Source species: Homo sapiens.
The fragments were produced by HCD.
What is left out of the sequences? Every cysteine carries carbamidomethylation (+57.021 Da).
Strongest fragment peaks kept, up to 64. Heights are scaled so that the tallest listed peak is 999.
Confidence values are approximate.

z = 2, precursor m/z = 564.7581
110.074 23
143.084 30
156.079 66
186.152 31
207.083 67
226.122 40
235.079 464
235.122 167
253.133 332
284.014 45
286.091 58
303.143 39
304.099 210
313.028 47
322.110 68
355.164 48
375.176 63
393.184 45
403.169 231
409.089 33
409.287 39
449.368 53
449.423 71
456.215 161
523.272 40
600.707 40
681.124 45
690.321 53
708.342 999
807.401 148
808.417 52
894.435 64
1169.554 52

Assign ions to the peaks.
mz,ion
156.079,y_1 +H
253.133,y_2 +P
708.342,y_6
807.401,y_7 +V
894.435,y_8 +S
235.079,b_2 +M(ox)S
322.110,b_3 +S
235.122,y_2-H2O
690.321,y_6-H2O
304.099,b_3-H2O
403.169,b_4-H2O
207.083,a_2
226.122,int. PQ
355.164,int. PQE
456.215,int. PQET
110.074,imm H

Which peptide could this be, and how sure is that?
{"M(ox)SSVPQETPH": "confident, 99%"}

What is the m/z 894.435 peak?
m/z 894.435, ion y_8, the last 8 residues (SVPQETPH), charge 1+.